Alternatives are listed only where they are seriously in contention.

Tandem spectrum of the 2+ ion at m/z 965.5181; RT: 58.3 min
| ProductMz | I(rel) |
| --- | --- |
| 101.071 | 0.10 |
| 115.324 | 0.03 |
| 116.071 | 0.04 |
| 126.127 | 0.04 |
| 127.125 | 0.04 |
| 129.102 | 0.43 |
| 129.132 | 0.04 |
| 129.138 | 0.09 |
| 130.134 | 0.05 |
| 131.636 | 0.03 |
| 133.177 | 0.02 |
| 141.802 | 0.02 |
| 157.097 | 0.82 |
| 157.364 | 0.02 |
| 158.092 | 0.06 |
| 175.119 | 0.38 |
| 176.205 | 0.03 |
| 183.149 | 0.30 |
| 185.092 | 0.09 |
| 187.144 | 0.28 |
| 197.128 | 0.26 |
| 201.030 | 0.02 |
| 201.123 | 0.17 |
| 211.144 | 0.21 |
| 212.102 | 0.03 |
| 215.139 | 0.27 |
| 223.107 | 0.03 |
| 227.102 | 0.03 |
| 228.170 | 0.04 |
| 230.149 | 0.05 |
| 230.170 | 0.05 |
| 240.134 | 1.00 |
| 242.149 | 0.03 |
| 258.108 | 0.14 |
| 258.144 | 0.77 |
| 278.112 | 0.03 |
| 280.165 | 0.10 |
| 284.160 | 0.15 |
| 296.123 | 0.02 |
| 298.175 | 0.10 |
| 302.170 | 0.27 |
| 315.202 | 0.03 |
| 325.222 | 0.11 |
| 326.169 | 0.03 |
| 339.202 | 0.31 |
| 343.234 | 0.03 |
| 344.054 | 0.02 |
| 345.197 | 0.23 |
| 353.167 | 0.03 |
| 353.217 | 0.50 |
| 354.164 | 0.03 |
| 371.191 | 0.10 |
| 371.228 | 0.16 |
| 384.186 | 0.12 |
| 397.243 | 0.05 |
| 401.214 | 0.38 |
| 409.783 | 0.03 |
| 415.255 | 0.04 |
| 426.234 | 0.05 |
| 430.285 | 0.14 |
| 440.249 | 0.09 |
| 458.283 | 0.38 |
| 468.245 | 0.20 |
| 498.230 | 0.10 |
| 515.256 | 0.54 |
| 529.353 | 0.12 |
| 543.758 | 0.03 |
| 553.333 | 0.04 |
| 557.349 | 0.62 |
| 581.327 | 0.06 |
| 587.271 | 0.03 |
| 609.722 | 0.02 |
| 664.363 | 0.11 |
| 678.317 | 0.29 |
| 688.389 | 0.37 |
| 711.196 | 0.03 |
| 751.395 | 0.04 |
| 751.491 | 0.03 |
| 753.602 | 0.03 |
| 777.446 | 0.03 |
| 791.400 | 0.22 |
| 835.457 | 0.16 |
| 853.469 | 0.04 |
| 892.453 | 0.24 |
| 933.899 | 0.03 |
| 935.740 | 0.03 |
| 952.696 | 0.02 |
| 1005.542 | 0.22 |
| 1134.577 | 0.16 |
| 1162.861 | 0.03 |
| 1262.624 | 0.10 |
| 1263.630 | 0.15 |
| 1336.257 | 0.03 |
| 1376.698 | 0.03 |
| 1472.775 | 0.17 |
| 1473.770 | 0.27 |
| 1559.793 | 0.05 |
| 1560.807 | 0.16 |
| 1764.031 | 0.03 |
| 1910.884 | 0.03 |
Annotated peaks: 175.119 y1 +R, 401.214 y3 +PE, 515.256 y4 +N, 678.317 y5 +Y, 791.400 y6 +L, 892.453 y7 +T, 1005.542 y8 +L, 1134.577 y9 +E, 1262.624 y10 +Q, 1472.775 y12 +PL, 1559.793 y13 +S, 157.097 b1 +[+43.0058]-I, 258.144 b2 +T, 371.228 b3 +I, 158.092 y1-NH3, 384.186 y3-NH3, 498.230 y4-NH3, 240.134 b2-H2O, 353.217 b3-H2O, 440.249 b4-H2O, 129.102 a1, 230.149 a2, 343.234 a3, 183.149 PL-CO internal, 185.092 SP internal, 187.144 TI-CO internal, 197.128 TI-H2O internal, 201.123 IS internal, 211.144 PL internal, 212.102 NP internal, 215.139 TI internal, 227.102 PE internal, 242.149 LQ internal, 258.108 QE internal, 278.112 YN internal, 280.165 ISP-H2O internal, 284.160 TIS-H2O internal, 298.175 ISP internal, 302.170 TIS internal, 339.202 PLQ internal, 371.191 LQE internal, 426.234 SPLQ internal, 468.245 PLQE internal, 581.327 PLQEL internal, 101.071 immonium Q, 1263.630 y10 iso1, 1473.770 y12 iso1
ID: [+43.0058]-ITISPLQELTLYNPER
Conf.: very high, 99%
Modified residues: carbamylation on the N-terminus; Chemical formula: C86H140N22O28; Monoisotopic mass: 1929.0207 Da; Explained intensity: 74%; Bond coverage: 13 of 15; Protein: Insulin-like growth factor 2 mRNA-binding protein 3 (IGF2BP3, O00425); Position in protein: 310-325; Measured neutral mass: 1929.022 Da; Order not fixed by the main ion series: P5-L6, P14-E15

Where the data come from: Source organism: Homo sapiens. Protease: trypsin. The peptide ions were fragmented by HCD.